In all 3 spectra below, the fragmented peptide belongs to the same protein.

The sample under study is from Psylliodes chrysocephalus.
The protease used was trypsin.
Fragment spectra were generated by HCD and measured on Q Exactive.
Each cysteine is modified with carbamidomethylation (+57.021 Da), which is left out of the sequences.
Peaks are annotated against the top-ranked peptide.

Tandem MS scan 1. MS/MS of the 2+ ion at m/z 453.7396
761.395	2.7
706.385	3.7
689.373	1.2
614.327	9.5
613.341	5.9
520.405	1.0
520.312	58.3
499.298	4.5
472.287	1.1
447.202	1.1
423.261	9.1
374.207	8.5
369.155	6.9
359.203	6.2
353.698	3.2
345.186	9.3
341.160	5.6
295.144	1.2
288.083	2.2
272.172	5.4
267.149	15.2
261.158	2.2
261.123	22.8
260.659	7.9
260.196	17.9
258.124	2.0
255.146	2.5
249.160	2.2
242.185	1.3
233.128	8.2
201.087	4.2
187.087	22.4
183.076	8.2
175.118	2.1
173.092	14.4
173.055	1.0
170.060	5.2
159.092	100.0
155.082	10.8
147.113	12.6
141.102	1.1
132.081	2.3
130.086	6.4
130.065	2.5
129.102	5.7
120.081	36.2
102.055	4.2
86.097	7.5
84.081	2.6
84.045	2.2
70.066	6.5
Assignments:
147.113  y1 +K
260.196  y2 +I
423.261  y3 +Y
520.312  y4 +P
260.659  y4²⁺
706.385  y5 +W
353.698  y5²⁺
201.087  b2 +EA
129.102  y1-H2O
130.086  y1-NH3
242.185  y2-H2O
345.186  y5-NH3²⁺
183.076  b2-H2O
369.155  b3-H2O
102.055  a1
173.092  a2
233.128  internal PY-CO
258.124  internal AW
261.123  internal PY
374.207  internal PYI
447.202  internal WPY
70.066  immonium P
84.045  immonium E-H2O
84.081  immonium K-NH3
86.097  immonium L/I
159.092  immonium W
Plausible peptides:
- EAWPYIK (confidence 0.99)

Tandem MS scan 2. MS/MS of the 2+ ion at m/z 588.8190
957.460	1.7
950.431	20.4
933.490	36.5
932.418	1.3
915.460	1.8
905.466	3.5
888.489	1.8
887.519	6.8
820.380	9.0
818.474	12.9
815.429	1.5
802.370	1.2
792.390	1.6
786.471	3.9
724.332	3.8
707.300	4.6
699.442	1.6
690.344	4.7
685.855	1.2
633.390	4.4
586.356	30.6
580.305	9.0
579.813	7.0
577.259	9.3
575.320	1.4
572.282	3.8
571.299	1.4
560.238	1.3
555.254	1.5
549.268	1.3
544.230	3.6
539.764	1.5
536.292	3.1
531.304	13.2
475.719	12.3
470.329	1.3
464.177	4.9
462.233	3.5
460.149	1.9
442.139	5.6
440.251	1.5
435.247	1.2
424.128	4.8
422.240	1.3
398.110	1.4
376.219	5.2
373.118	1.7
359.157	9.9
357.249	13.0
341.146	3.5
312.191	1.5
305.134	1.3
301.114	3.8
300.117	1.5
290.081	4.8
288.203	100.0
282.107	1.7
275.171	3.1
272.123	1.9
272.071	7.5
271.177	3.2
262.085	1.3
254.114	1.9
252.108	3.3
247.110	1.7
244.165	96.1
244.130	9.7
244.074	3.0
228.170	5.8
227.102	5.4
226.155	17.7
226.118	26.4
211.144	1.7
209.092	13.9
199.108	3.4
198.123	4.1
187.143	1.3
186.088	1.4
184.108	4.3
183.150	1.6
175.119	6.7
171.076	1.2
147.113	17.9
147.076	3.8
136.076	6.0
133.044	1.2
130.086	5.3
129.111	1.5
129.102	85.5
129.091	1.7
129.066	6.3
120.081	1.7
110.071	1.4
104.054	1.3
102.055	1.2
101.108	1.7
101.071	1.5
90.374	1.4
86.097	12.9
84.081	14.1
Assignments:
147.113  y1 +K
244.165  y2 +P
357.249  y3 +L
470.329  y4 +L
633.390  y5 +Y
818.474  y7 +GQ
933.490  y8 +D
531.304  y9²⁺ +K
244.130  b2 +DK
359.157  b3 +D
544.230  b5 +GQ
707.300  b6 +Y
820.380  b7 +L
129.102  y1-H2O
130.086  y1-NH3
226.155  y2-H2O
226.118  b2-H2O
227.102  b2-NH3
341.146  b3-H2O
802.370  b7-H2O
915.460  b8-H2O
792.390  a7
579.813  precursor-H2O²⁺
580.305  precursor-NH3²⁺
301.114  internal DGQ
462.233  internal GQYL
464.177  internal DGQY
84.081  immonium K-NH3
86.097  immonium L/I
101.071  immonium Q
101.108  immonium K
136.076  immonium Y
Plausible peptides:
- DKDGQYLLPK (confidence 0.99)
Probable second peptide in the scan: ECTSIPLTQK (2+, m/z 588.80): y2 275.171, b2 290.081, y3 376.219, y5 586.356, y6 699.442, y7 786.471, y8 887.519

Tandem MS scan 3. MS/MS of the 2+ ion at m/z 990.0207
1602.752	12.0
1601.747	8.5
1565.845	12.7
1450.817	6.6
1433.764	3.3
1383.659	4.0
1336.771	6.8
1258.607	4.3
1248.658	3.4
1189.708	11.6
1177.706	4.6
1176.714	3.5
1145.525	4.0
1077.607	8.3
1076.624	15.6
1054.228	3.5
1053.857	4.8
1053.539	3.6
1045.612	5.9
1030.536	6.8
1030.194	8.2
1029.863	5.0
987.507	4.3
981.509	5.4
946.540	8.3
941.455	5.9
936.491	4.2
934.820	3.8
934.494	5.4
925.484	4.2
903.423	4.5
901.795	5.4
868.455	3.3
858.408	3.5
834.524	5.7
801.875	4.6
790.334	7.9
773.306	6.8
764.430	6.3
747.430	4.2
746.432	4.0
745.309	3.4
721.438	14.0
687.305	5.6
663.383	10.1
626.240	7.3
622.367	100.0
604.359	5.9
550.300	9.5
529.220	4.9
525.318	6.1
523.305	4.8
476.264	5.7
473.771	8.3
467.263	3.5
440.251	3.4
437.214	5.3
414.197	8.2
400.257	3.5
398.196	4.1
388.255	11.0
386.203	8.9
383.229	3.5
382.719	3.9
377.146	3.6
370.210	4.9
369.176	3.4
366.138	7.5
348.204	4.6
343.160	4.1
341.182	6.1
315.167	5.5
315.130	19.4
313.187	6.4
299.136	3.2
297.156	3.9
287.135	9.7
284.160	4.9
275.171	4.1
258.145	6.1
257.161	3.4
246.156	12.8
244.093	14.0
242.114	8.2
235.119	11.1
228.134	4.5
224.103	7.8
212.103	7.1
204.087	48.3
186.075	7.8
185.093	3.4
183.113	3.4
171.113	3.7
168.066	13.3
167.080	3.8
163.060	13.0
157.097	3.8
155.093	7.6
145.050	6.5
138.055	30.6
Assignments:
275.171  y2 +QK
388.255  y3 +L
525.318  y4 +H
622.367  y5 +P
721.438  y6 +V
834.524  y7 +L
1076.624  y9 +NQ
1189.708  y10 +I
1336.771  y11 +F
1450.817  y12 +N
1565.845  y13 +D
244.093  b3 +AGD
315.130  b4 +A
414.197  b5 +V
529.220  b6 +D
790.334  b8 +NF
903.423  b9 +I
1145.525  b11 +NQ
1258.607  b12 +L
257.161  y2-H2O
258.145  y2-NH3
626.240  b7-NH3
773.306  b8-NH3
287.135  a4
386.203  a5
981.509  precursor-NH3²⁺
343.160  internal GDAV
348.204  internal PHL
377.146  internal DNF
476.264  internal PHLQ
Plausible peptides:
- AGDAVDNFINQLVPHLQK (confidence 0.99)

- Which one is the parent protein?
  6-phosphogluconate dehydrogenase, decarboxylating (PSYICH_LOCUS13550, A0A9P0D8A9).

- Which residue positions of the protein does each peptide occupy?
  AGDAVDNFINQLVPHLQK (78-95), EAWPYIK (149-155), DKDGQYLLPK (243-252).

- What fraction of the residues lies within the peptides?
  7% coverage, from 35 of 481 residues.